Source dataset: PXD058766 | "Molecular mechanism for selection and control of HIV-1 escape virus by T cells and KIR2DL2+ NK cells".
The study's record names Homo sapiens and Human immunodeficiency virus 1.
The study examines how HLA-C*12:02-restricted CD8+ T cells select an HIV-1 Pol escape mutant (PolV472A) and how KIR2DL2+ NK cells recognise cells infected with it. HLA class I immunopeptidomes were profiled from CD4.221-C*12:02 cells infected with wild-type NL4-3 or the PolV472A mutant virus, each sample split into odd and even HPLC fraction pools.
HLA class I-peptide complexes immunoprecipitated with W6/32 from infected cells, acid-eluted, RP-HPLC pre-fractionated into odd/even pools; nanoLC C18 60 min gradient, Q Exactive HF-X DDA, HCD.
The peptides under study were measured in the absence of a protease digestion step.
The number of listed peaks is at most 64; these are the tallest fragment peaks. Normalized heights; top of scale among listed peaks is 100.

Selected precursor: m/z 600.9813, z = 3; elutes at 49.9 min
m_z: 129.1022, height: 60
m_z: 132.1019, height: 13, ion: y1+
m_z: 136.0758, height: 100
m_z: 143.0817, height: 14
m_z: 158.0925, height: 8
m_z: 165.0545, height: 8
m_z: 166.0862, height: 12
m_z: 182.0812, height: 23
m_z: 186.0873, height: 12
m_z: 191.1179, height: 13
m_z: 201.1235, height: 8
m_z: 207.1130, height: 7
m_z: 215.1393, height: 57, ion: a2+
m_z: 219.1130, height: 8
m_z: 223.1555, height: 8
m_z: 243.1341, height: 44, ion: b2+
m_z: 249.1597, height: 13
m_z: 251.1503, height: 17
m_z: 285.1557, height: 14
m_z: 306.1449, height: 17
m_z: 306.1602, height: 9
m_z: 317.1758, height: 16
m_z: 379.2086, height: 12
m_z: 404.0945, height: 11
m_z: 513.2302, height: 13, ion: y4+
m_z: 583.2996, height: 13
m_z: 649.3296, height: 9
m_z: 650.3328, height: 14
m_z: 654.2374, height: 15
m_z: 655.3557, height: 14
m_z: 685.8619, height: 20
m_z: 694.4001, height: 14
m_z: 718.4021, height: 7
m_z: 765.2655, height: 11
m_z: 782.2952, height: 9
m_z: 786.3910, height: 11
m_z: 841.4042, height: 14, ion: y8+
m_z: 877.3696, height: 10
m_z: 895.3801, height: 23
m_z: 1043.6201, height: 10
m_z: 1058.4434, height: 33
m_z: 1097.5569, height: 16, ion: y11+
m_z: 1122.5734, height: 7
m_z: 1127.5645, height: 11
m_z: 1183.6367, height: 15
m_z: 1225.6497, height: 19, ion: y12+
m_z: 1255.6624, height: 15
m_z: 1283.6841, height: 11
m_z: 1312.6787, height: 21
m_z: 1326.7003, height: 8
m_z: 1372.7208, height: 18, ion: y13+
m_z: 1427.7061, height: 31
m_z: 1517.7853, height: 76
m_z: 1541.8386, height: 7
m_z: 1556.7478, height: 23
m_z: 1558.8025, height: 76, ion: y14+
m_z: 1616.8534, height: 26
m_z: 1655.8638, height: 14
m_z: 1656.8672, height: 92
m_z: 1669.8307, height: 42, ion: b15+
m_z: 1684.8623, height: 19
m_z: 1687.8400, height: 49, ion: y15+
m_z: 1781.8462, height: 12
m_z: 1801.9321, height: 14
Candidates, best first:
1) IEWFKGAKGSALHEDI	99%
Modifications: none | Calculated monoisotopic mass: 1799.9206 Da | Matched intensity: 26% | Cleavages seen: 8 of 15 | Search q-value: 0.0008 | Protein: Neuronal cell adhesion molecule (NRCAM, Q92823) | Protein positions: 486-501